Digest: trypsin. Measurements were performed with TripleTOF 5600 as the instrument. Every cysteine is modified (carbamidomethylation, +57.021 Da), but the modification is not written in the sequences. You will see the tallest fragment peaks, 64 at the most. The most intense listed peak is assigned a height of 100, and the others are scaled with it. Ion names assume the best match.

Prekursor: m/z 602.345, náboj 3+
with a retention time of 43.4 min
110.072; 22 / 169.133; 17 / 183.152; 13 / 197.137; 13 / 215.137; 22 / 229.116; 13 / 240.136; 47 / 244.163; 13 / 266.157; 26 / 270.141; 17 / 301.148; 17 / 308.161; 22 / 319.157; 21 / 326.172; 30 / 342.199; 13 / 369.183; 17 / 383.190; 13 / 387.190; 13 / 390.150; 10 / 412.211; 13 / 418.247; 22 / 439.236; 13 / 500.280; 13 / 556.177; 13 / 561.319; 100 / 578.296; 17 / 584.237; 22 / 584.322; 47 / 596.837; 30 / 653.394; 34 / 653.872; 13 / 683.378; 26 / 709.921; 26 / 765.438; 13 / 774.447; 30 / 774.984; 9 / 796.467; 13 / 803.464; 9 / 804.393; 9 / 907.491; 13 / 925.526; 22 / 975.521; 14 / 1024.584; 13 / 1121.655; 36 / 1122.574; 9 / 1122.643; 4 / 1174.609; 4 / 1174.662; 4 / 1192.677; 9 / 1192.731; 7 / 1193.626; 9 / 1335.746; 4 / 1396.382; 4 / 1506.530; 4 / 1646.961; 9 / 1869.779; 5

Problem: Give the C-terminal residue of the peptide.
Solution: That is lysine (K).

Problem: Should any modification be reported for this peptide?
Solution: No, none to report.

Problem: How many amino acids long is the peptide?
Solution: 17 residues long.

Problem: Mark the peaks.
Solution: 319.157 = y_3, 584.322 = y_5, 683.378 = y_6, 342.199 = y_6^2, 796.467 = y_7, 925.526 = y_8, 1024.584 = y_9, 1121.655 = y_10, 561.319 = y_10^2, 1192.677 = y_11, 596.837 = y_11^2, 653.394 = y_12^2, 709.921 = y_13^2, 774.447 = y_14^2, 1646.961 = y_15, 387.190 = b_4, 500.280 = b_5, 1122.643 = b_11, 301.148 = y_3-H2O, 907.491 = y_8-H2O, 1174.662 = y_11-H2O, 765.438 = y_14-H2O^2, 240.136 = b_3-H2O, 369.183 = b_4-H2O, 308.161 = internal PVE-H2O, 326.172 = internal PVE, 110.072 = H immonium

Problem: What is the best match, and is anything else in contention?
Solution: GTVEIIAPVELVHKGDK 99%

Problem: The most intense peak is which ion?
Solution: m/z 561.319, ion y_10^2, the last 10 residues (PVELVHKGDK), charge 2+.

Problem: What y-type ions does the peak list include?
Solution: y3, y5, y6, y7, y8, y9, y10, y11, y12, y13, y14 and y15.

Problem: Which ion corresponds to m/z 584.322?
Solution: The annotation at m/z 584.322 is y_5, which stands for the last 5 residues (HKGDK), charge 1+.

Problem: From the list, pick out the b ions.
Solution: b4, b5 and b11.